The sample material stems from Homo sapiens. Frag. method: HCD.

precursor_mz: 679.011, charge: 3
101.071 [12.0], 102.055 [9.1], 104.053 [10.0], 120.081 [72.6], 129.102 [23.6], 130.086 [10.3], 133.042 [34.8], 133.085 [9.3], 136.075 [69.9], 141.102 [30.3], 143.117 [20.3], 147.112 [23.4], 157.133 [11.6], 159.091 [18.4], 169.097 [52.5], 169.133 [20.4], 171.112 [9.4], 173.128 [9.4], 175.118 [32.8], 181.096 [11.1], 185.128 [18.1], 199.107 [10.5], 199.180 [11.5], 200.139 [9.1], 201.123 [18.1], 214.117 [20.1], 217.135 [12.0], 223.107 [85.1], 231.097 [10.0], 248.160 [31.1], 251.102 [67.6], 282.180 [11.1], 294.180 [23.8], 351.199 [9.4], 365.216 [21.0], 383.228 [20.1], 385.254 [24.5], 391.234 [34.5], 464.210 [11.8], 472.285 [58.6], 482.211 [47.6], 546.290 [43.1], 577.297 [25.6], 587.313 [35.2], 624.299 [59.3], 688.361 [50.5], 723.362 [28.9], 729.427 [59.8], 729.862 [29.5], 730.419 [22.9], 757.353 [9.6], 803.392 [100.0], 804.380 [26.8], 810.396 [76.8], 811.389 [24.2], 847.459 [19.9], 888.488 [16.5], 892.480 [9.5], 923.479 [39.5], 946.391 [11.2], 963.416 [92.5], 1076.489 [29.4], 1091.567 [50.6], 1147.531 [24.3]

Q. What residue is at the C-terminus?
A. It is arginine (R).

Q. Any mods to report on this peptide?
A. Yes, modified as follows: carbamidomethylation on C11 and deamidation on N12.

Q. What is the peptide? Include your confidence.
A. SYVNLPTIALC(cam)N(deam)TDSPLR (very high)

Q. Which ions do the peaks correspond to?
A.
mz,ion
133.042,imm(C(cam))
136.075,imm(Y)
157.133,int IA-CO
171.112,int PT-CO
175.118,y1
181.096,int PT-H2O
185.128,int IA
199.107,int PT
214.117,int VN
223.107,a2
251.102,b2
383.228,int PTIA
385.254,y3
464.210,b4
472.285,y4
482.211,y8++
577.297,b5
587.313,y5
688.361,y6
729.862,y13++
803.392,y7
888.488,b8
946.391,y8-NH3
963.416,y8
1076.489,y9
1147.531,y10

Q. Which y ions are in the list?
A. y1, y3, y4, y5, y6, y7, y8, y9, y10 and y13.

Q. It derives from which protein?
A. Small ribosomal subunit protein uS2B (RPSA2, A0A8I5KQE6), residues 138 to 155 (not unique: other genes encoding it, 1).

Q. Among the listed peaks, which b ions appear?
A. b2, b4, b5 and b8.

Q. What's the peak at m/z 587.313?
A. What appears at m/z 587.313 is y5, namely the last 5 residues (DSPLR), charge 1+.